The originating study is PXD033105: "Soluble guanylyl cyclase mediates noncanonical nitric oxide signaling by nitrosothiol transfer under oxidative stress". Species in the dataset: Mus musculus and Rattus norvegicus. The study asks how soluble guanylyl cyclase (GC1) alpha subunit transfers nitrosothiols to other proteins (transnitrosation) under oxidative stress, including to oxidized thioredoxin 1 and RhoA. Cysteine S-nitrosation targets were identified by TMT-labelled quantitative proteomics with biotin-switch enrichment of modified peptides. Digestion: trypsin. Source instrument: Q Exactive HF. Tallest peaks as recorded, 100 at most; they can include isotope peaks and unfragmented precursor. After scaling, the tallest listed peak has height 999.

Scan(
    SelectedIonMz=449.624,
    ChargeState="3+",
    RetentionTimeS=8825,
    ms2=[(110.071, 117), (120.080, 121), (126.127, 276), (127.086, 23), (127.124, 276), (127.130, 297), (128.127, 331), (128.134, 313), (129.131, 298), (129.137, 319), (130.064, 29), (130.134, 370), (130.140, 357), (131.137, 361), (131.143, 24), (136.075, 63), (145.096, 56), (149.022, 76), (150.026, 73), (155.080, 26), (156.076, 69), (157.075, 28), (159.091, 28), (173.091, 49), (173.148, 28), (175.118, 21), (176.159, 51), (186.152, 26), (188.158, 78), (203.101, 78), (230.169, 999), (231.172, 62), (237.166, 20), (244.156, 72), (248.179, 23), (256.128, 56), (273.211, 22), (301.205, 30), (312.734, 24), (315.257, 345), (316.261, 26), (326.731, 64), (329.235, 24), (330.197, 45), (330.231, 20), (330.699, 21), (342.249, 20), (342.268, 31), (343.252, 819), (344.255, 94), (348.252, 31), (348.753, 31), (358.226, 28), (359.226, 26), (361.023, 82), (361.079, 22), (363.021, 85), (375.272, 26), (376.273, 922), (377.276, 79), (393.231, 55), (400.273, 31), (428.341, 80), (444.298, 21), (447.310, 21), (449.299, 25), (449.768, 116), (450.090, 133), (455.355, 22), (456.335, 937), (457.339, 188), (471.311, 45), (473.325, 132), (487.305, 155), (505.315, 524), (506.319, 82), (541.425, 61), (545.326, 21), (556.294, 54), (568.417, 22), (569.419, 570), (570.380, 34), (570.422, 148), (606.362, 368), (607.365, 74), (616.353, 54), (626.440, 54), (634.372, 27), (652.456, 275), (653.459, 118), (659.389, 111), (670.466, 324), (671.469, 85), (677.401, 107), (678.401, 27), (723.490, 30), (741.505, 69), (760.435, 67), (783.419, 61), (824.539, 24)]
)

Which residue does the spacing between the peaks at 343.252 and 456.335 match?
Difference 113.083, in line with leucine or isoleucine (L/I) (residue mass 113.084).

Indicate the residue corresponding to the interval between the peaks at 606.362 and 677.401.
The two peaks differ by 71.039; this matches alanine (A), residue mass 71.037.

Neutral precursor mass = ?
Neutral mass = 3 × (m/z − 1.00728) = 1345.850 Da.

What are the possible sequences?
(+229.16)-LLLTATEK(+229.16) (confident)

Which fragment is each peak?
376.27: y(1)
505.32: y(2)
606.36: y(3)
677.40: y(4)
343.25: b(1)
456.34: b(2)
569.42: b(3)
670.47: b(4)
741.51: b(5)
487.31: y(2)-18
244.16: y(2)-18^2
659.39: y(4)-18
330.20: y(4)-18^2
760.44: y(5)-18
652.46: b(4)-18
723.49: b(5)-18
824.54: b(6)-18
315.26: a(1)
428.34: a(2)
541.43: a(3)
145.10: int TA-28
155.08: int TA-18
173.09: int TA
230.17: cleaved tag
126.13: tag reporter
127.12: tag reporter
127.13: tag reporter
128.13: tag reporter
128.13: tag reporter
129.13: tag reporter
129.14: tag reporter
130.13: tag reporter
130.14: tag reporter
131.14: tag reporter
131.14: tag reporter
231.17: cleaved tag+i
316.26: a(1)+i
330.70: y(4)-18^2+i
344.26: b(1)+i
377.28: y(1)+i
457.34: b(2)+i
506.32: y(2)+i
570.42: b(3)+i
607.37: y(3)+i
653.46: b(4)-18+i
671.47: b(4)+i
678.40: y(4)+i